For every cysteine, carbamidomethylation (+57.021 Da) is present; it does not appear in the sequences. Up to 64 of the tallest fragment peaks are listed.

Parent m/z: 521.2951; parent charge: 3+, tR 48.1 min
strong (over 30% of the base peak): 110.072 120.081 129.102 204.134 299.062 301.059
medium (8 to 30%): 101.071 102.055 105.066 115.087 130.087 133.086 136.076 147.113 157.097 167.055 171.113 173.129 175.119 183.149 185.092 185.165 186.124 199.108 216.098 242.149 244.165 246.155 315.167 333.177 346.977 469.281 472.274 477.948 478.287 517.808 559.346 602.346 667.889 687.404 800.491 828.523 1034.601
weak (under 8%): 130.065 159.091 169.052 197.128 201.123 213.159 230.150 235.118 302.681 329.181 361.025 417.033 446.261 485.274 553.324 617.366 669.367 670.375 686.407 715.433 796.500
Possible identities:
1. [Carbamyl]-SPTKAPHLQLIEGK, 0.99
Mass error: +0.7 ppm | Backbone bonds with an ion: 13 of 13 | Protein match: Band 4.1-like protein 2 (EPB41L2, O43491) | Location: 598-611 | Organism: Homo sapiens | Measured neutral mass: 1560.863 Da | Order taken from the database: none
Fragment ions:
147.113 → y1 +K
204.134 → y2 +G
333.177 → y3 +E
446.261 → y4 +I
559.346 → y5 +L
687.404 → y6 +Q
800.491 → y7 +L
469.281 → y8++ +H
1034.601 → y9 +P
517.808 → y9++
553.324 → y10++ +A
617.366 → y11++ +K
667.889 → y12++ +T
477.948 → y13+++ +P
129.102 → y1-H2O
130.087 → y1-NH3
186.124 → y2-H2O
315.167 → y3-H2O
670.375 → y6-NH3
101.071 → imm. Q
102.055 → imm. E
110.072 → imm. H
478.287 → y13+++ 13C

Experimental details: The sample material stems from Homo sapiens. Recorded for this sample: material: colon tissue; method: LC-MS/MS, Q Exactive HF. The digestion used trypsin. Fragmentation: HCD.